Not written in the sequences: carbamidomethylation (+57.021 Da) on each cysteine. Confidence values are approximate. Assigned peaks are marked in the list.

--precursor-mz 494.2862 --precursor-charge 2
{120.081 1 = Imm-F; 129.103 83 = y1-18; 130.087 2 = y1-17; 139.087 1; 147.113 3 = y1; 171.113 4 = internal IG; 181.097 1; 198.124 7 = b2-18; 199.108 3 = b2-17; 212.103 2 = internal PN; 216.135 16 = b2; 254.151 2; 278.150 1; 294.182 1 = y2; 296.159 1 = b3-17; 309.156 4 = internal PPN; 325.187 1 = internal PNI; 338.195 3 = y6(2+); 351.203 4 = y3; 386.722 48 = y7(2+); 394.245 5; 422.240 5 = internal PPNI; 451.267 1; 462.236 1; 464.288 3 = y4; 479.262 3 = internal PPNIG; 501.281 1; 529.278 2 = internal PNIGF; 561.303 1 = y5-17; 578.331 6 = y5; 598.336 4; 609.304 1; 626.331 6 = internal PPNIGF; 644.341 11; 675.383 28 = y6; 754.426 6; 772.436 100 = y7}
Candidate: SKPPNIGFK
ID confidence: 99%
Could also be: none
Chemical formula: C46H74N12O12
Theoretical neutral mass: 986.5549 Da
Explained intensity: 90%
Backbone bonds with an ion: 7 of 8
Residues the ladder does not order: S1-K2

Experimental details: The specimen is from Homo sapiens. Fragmentation | HCD.